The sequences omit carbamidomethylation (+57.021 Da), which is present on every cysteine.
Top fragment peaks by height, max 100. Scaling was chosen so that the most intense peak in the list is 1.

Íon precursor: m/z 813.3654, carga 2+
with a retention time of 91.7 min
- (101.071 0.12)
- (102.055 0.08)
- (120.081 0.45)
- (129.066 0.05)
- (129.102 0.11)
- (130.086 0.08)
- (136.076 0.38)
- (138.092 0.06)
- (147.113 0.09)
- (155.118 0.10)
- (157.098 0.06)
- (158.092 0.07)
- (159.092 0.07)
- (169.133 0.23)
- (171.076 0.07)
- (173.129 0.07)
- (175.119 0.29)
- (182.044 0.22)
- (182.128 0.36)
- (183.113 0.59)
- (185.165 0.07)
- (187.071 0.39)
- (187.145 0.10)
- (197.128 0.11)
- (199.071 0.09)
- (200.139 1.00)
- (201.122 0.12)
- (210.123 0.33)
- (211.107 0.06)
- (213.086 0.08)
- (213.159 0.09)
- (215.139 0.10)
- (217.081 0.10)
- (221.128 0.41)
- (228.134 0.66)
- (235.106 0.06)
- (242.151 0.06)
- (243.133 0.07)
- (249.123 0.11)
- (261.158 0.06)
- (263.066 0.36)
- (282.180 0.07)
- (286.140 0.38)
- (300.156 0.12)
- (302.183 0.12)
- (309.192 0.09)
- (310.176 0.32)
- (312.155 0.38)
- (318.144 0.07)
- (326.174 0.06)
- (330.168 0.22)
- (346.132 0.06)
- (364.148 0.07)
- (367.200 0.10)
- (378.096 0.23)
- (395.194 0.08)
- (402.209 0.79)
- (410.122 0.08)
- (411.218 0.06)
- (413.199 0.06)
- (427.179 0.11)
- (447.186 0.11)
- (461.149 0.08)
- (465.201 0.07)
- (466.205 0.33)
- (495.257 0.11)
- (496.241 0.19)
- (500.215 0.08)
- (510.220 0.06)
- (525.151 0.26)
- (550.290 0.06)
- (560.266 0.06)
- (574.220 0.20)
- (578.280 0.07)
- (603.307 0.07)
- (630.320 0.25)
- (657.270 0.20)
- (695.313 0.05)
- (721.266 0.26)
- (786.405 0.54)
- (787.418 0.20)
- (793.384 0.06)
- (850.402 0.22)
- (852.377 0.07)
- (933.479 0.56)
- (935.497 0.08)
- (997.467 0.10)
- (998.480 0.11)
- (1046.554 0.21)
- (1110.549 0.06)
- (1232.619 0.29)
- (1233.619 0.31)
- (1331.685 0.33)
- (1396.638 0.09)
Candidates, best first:
1. TFSELLVDPVDM(ox)DE	highly likely
Mods: oxidation on M12 | Chemical formula: C70H108N14O28S | Mass error: -1.0 ppm | Intensity explained: 14% | Bonds covered: 6 of 13 | Measured neutral mass: 1624.716 Da | Order not shown by the fragments: T1-F2, S3-E4, L6-D8, P9-V10, M12-E14
Identified fragments: imm. E (102.055), imm. F (120.081), a2 (221.128), b2 (249.123), b3-H2O (318.144), y3 (410.122), b4-H2O (447.186), y4-CH4SO (461.149), b4 (465.201), y4 (525.151), a5 (550.290), b5-H2O (560.266), b5 (578.280), y6-CH4SO (657.270), y6 (721.266)

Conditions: Sampled organism(s): Phaeodactylum tricornutum. Sample conditions: strain: Pt1 CCMP2561; material: cells; time: 7 days. The proteins underwent trypsin digestion. Instrument and fragmentation method: Q Exactive HF, HCD.